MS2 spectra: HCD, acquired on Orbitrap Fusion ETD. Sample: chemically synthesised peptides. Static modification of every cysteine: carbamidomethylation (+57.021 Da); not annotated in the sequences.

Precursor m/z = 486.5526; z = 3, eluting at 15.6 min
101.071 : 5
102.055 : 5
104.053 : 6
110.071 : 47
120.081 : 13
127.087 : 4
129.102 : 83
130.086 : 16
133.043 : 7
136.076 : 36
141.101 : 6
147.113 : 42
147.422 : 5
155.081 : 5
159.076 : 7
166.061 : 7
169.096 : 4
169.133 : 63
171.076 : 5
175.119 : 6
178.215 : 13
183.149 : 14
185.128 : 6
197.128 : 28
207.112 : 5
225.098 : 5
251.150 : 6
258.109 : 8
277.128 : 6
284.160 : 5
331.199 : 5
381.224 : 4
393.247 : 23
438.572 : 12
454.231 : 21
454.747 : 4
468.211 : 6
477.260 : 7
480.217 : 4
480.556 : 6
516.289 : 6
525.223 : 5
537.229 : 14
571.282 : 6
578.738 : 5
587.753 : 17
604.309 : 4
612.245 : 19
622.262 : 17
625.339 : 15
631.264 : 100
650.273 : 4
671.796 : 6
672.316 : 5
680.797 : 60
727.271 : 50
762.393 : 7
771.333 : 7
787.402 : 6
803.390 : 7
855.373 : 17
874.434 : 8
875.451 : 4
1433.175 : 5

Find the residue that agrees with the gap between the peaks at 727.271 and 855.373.
The separation is 128.102, consistent with lysine (K) at residue mass 128.095.

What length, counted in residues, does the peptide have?
It has 13 residues.

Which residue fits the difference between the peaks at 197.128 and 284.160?
A difference of 87.032 is observed; it matches serine (S), residue mass 87.032.

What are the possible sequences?
PVSTSMKDSSCMK (confidence 0.99)

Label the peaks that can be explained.
104.053: imm(M); 129.102: y1-H2O; 130.086: y1-NH3; 133.043: imm(C(cam)); 147.113: y1; 169.133: a2; 197.128: b2; 284.160: b3; 454.231: b5-H2O; 480.556: p-H2O^3; 525.223: y4; 537.229: y9^2; 578.738: y10-H2O^2; 587.753: y10^2; 612.245: y5; 622.262: y11-H2O^2; 631.264: y11^2; 671.796: y12-H2O^2; 680.797: y12^2; 727.271: y6; 855.373: y7

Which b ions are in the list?
b2 and b3.

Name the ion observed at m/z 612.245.
The ion y5 gives the peak at m/z 612.245; it corresponds to the last 5 residues (SSCMK), charge 1+.

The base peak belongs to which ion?
m/z 631.264, ion y11^2, the last 11 residues (STSMKDSSCMK), charge 2+.